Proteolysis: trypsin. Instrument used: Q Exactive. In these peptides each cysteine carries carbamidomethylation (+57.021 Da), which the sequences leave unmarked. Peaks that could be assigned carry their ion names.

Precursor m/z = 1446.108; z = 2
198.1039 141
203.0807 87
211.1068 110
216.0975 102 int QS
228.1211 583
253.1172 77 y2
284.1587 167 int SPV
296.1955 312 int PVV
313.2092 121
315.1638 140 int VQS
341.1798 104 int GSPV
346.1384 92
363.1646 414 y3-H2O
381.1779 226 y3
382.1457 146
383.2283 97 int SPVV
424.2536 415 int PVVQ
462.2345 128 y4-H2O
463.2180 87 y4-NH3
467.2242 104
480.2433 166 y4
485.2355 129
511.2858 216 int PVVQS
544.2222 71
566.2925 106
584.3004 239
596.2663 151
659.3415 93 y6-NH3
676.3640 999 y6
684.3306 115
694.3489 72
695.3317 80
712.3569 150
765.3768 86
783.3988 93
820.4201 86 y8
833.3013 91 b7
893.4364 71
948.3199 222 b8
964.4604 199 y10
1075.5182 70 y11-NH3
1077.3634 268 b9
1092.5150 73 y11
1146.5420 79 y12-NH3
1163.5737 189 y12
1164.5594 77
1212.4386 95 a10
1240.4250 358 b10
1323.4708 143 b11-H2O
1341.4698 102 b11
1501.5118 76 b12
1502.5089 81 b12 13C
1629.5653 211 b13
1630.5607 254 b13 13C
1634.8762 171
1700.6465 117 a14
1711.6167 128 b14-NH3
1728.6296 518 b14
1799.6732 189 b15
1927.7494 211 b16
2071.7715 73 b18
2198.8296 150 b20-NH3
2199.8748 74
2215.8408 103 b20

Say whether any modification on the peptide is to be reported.
No modifications to list.

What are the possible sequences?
{"SDEYNSHDEYTCQVAQGSGSPVVQSF": 0.99}

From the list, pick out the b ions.
b7, b8, b9, b10, b11, b12, b13, b14, b15, b16, b18 and b20.

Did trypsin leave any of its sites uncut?
Missed sites: 0.